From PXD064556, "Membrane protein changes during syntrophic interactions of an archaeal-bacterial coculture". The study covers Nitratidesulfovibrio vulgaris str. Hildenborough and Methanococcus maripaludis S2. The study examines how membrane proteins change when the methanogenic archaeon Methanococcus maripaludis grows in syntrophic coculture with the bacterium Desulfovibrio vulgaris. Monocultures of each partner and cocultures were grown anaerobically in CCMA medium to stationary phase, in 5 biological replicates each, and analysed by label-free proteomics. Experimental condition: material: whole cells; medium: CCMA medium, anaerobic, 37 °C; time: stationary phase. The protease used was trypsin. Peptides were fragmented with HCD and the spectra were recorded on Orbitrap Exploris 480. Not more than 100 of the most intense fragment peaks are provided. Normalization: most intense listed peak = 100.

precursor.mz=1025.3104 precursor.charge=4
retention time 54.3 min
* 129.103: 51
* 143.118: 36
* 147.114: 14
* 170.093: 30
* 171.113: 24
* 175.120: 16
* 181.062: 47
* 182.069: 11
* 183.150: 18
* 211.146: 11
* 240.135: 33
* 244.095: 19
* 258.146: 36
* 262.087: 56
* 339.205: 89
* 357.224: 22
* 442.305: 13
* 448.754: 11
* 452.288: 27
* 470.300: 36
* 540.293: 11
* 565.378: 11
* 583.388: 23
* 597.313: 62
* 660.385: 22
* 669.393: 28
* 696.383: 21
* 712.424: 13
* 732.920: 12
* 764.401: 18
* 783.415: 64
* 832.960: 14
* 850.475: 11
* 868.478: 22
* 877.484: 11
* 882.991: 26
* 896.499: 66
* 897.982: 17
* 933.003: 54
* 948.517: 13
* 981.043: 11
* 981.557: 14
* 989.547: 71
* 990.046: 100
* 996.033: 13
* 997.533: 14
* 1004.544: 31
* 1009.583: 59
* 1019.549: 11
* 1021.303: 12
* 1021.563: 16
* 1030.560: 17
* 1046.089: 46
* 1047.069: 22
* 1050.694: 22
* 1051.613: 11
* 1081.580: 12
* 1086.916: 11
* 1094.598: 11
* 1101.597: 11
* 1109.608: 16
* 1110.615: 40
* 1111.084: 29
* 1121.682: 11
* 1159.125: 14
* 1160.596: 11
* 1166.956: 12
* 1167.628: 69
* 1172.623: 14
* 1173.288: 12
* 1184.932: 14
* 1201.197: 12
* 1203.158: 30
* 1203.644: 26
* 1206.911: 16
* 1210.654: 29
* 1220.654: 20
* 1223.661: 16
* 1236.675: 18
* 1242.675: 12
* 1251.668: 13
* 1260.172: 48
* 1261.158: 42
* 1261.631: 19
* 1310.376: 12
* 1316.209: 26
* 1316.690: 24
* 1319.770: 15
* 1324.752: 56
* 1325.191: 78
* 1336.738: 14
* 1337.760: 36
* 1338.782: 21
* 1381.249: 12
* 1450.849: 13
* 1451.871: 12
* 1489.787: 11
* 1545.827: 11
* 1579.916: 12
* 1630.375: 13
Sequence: GISVLIEKPIADTIENANEIIAEAEKNNVILSVGHVER, near certain, 99%
Modified residues: none
Elemental formula: C179H301N49O60
Cleavages seen: 26 of 37
Species: Methanococcus maripaludis
Neutral mass: 4097.212 Da
Stretches of unproven order: G1-I2, V4-L5, P9-T13, A22-E23, A24-E25, H35-E37
Fragment assignments:
- 143.118: a2
- 171.113: b2
- 175.120: y1
- 183.150: PI-CO internal
- 211.146: PI internal
- 240.135: b3-H2O
- 244.095: EN internal
- 258.146: b3
- 339.205: b4-H2O
- 442.305: a5
- 448.754: y8++
- 452.288: b5-H2O
- 470.300: b5
- 540.293: y4
- 565.378: b6-H2O
- 583.388: b6
- 597.313: y5
- 660.385: b13-H2O++
- 669.393: b13++
- 696.383: y6
- 712.424: b7
- 732.920: y13++
- 783.415: y7
- 832.960: y15++
- 882.991: b17++
- 896.499: y8
- 933.003: y17++
- 981.043: y18-NH3++
- 989.547: y18++
- 990.046: y18++ iso1
- 996.033: b19-NH3++
- 997.533: b28+++
- 1004.544: b19++
- 1009.583: y9
- 1030.560: b29+++
- 1046.089: y19++
- 1086.916: y30+++
- 1101.597: y20-H2O++
- 1110.615: y20++
- 1159.125: y21-NH3++
- 1167.628: y21++
- 1172.623: y32+++
- 1203.158: y22++
- 1251.668: y23-NH3++
- 1260.172: y23++
- 1319.770: b13-H2O
- 1336.738: y12
- 1337.760: b13
- 1381.249: y25++
- 1450.849: b14
- 1579.916: b15